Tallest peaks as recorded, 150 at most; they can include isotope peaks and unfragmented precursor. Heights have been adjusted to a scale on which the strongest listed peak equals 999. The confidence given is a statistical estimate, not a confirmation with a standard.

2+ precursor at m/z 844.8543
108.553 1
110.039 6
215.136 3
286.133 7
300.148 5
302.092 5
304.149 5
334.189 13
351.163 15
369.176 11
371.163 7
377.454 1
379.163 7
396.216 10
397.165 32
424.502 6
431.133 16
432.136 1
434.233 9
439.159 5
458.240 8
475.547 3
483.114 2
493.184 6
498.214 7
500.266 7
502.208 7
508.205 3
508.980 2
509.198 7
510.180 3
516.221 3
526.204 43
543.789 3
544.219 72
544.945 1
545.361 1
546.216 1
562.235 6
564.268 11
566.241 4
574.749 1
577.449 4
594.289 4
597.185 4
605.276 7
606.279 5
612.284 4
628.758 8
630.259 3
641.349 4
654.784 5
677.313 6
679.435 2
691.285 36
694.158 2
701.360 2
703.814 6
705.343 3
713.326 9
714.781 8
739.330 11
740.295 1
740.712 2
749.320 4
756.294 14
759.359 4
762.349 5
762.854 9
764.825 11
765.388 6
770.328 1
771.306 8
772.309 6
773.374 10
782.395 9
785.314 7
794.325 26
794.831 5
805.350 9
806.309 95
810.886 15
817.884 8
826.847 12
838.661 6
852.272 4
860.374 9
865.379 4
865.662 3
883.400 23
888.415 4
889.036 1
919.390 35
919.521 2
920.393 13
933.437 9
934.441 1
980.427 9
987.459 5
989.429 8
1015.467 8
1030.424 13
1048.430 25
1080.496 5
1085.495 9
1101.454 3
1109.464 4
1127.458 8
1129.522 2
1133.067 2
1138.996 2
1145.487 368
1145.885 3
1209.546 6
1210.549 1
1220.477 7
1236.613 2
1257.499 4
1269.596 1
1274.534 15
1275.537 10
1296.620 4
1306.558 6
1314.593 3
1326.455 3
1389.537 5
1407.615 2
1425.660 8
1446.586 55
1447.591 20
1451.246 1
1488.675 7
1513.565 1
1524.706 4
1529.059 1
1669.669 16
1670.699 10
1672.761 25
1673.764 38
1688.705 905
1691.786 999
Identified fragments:
* 562.235 = y4
* 691.285 = y5
* 806.309 = y6
* 919.390 = y7
* 1048.430 = y8
* 1145.487 = y9
* 1274.534 = y10
* 1389.537 = y11
* 1446.586 = y12
* 300.148 = b3
* 544.219 = b5
* 770.328 = b7
* 883.400 = b8
* 1127.458 = b10
* 1030.424 = y8-H2O
* 1257.499 = y10-NH3
* 628.758 = y10-H2O 2+
* 714.781 = y12-H2O 2+
* 397.165 = b4-H2O
* 526.204 = b5-H2O
* 865.379 = b8-H2O
* 980.427 = b9-H2O
* 1109.464 = b10-H2O
* 215.136 = a2
* 1688.705 = parent
* 920.393 = y7 iso1
* 1275.537 = y10 iso1
* 1447.591 = y12 iso1
Candidate peptides: {"EIGDEPELDEEEER": "high"}
Modified residues: none
Error: -7.1 ppm
Intensity explained: 52%
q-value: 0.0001
Species: Periconia digitata
Neutral mass: 1687.694 Da
Peptide ends: one end was not made by the enzyme
Order not fixed by the main ion series: E1-I2, E11-R14

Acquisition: Organism(s): Periconia digitata. Conditions of this sample: strain: Y3 (CNCM I-4278); material: mycelium. Protease for the digest: trypsin. MS instrument: timsTOF Pro.